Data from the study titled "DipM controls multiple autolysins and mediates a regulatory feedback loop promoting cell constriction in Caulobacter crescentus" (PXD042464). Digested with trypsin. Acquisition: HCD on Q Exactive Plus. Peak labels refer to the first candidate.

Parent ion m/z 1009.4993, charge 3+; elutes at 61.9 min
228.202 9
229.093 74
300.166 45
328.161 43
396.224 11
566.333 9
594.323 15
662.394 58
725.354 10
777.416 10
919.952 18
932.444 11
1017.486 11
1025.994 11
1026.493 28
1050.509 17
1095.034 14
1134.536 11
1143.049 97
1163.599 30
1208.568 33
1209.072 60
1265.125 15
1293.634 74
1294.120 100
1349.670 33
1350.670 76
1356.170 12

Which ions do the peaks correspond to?
y6 = 662.394 | y7 = 777.416 | y10 = 1050.509 | y11 = 1163.599 | y13 = 1349.670 | y17²⁺ = 919.952 | y19²⁺ = 1025.994 | y21²⁺ = 1143.049 | y22²⁺ = 1208.568 | y23²⁺ = 1265.125 | y24²⁺ = 1293.634 | b3 = 229.093 | b4 = 328.161 | b18²⁺ = 932.444 | b20²⁺ = 1017.486 | y21-NH3²⁺ = 1134.536 | b7-NH3 = 594.323 | b8-NH3 = 725.354 | a4 = 300.166 | y22²⁺ 13C = 1209.072

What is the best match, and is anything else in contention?
1) GGNVLGLMPHPDRAFDADLGSEDGAVLFR, 0.99